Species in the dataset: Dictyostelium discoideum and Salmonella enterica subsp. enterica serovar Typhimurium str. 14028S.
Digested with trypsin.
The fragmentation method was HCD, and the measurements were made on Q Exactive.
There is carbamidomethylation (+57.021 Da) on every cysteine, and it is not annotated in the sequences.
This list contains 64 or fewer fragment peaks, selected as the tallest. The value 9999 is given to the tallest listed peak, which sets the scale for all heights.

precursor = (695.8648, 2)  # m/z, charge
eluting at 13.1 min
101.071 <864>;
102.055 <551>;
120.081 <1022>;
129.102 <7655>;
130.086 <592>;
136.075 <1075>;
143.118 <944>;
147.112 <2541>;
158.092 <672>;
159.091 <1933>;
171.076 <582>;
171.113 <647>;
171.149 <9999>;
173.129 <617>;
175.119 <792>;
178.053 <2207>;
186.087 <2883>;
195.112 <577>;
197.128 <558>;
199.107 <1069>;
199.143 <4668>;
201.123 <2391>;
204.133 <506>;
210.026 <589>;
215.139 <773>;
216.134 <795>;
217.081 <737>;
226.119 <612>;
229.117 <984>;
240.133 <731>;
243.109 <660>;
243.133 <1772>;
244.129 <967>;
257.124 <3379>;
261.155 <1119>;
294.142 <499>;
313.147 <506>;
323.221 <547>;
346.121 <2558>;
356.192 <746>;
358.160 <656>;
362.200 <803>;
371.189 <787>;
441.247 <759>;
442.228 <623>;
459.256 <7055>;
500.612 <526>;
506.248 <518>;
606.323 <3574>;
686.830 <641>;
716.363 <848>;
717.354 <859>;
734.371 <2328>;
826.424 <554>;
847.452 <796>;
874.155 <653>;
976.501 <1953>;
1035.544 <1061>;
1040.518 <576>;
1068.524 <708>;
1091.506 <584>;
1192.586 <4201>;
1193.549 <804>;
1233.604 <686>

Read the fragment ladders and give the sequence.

Precursor at m/z 695.8648 and 2+, hence neutral mass 1389.715 Da.

The y ions, taken from the C-terminus, build up from water plus a proton (19.018):
y1 147.112: +128.094 = K
y2 261.155: +114.043 = N
y3 362.200: +101.045 = T
y4 459.256: +97.056 = P
y5 606.323: +147.067 = F
y6 734.371: +128.048 = Q
y7 847.452: +113.081 = L/I
y8 976.501: +129.049 = E
y10 1192.586: +216.085 = a gap consistent with D + T, or E + S
From the end of the y ladder to the whole peptide (MH+): 198.14 = maybe V + V

These steps get as far as <gap 198.14><gap 216.085>ELQFPTNK, leaving the gaps open. I and L are not distinguished.

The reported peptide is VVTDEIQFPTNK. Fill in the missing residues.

VV weighs 198.137, for the gap of 198.14.
TD weighs 216.075, for the gap of 216.085.
The whole peptide comes to 1389.714 Da, against 1389.715 measured.

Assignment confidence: high
Assignments:
- 147.112: y1
- 261.155: y2
- 362.200: y3
- 459.256: y4
- 606.323: y5
- 734.371: y6
- 847.452: y7
- 976.501: y8
- 1192.586: y10
- 199.143: b2
- 129.102: y1-18
- 130.086: y1-17
- 244.129: y2-17
- 441.247: y4-18
- 442.228: y4-17
- 716.363: y6-18
- 717.354: y6-17
- 171.149: a2
- 171.113: internal-PT-28
- 173.129: internal-VT-28
- 199.107: internal-PT
- 201.123: internal-VT
- 215.139: internal-EI-28
- 217.081: internal-TD
- 243.133: internal-EI
- 313.147: internal-PTN
- 346.121: internal-TDE
- 358.160: internal-DEI
- 371.189: internal-EIQ
- 101.071: Imm-Q
- 102.055: Imm-E
- 120.081: Imm-F